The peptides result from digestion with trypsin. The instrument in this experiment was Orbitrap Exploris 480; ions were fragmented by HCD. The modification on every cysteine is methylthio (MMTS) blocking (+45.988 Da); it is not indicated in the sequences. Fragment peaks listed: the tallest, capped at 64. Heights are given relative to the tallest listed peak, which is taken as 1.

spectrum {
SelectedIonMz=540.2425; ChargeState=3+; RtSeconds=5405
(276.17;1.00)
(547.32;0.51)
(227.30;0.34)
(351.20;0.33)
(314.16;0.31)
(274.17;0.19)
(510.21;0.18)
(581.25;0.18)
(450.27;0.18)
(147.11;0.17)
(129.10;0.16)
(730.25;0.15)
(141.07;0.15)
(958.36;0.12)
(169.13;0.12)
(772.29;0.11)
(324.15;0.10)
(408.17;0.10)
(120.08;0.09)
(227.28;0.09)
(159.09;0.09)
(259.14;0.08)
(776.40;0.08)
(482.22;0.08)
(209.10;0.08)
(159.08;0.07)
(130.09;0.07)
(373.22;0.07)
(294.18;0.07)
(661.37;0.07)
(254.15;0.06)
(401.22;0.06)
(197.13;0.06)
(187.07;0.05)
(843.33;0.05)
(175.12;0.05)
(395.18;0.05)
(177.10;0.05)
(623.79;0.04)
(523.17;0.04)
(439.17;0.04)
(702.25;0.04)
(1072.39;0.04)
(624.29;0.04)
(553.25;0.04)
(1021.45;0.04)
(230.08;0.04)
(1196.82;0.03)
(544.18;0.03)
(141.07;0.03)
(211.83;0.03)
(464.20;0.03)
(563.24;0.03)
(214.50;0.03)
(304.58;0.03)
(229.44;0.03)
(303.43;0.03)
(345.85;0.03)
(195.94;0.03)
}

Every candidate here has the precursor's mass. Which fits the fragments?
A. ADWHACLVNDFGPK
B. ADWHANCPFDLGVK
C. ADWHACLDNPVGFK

Answer: C
Per candidate, the matched b and y ions number 8 for A, 5 for B and 16 for C.

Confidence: confident, 99%
Explained peaks: 547.32 = y5; 351.20 = y3; 274.17 = y5 2+; 510.21 = b4; 581.25 = b5; 450.27 = y4; 147.11 = y1; 129.10 = y1-H2O; 730.25 = b6; 958.36 = b8; 169.13 = int PV-CO; 324.15 = int WH; 120.08 = immonium F; 159.09 = immonium W; 776.40 = y7; 482.22 = a4; 209.10 = int HA; 159.08 = a2; 130.09 = y1-NH3; 294.18 = y2; 661.37 = y6; 254.15 = int PVG; 401.22 = int PVGF; 197.13 = int PV; 187.07 = b2; 843.33 = b7; 395.18 = int WHA; 623.79 = y11 2+; 439.17 = int DWH; 702.25 = a6; 1072.39 = b9; 553.25 = a5; 1021.45 = y9-NH3; 230.08 = int DN; 544.18 = int WHAC; 563.24 = b5-H2O